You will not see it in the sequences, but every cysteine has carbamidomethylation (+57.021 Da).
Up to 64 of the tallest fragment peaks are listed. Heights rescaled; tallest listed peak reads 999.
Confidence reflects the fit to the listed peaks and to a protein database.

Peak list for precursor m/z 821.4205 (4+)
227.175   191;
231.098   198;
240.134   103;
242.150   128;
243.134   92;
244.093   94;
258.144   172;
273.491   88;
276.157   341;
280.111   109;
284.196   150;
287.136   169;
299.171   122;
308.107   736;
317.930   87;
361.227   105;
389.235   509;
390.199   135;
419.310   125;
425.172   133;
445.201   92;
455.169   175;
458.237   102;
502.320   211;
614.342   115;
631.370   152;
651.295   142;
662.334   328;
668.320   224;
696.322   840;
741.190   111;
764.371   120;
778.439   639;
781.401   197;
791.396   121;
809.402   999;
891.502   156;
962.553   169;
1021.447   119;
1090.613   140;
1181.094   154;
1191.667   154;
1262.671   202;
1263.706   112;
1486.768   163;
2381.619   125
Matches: {"FCFAGLLIGQTEVDIMSHATQAIFEILEK at M+1": "70%", "FCFAGLLIGQ[+0.9840]TEVDIMSHATQAIFEILEK": "20%"}
Protein match: Bifunctional phosphoribosylaminoimidazole carboxylase/phosphoribosylaminoimidazole succinocarboxamide synthetase (PAICS, P22234); Position in protein: 150-178
Assignments (best match):
internal LL: 227.18
internal TE: 231.10
internal AGL: 242.15
internal EI: 243.13
y2-H2O: 258.14
y2: 276.16
a2: 280.11
internal GLL: 284.20
internal GQT: 287.14
internal IGQ: 299.17
b2: 308.11
y3: 389.24
b3: 455.17
y4: 502.32
y5-NH3: 614.34
y5: 631.37
a6: 668.32
b6: 696.32
y6: 778.44
a7: 781.40
b7-H2O: 791.40
b7: 809.40
y7: 891.50
y8: 962.55
y9: 1090.61
y10: 1191.67
y13: 1486.77

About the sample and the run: This sample is of Homo sapiens origin. The sample: material: cell line; strain: JHOS4. The peptides result from digestion with trypsin. Fragmentation = HCD.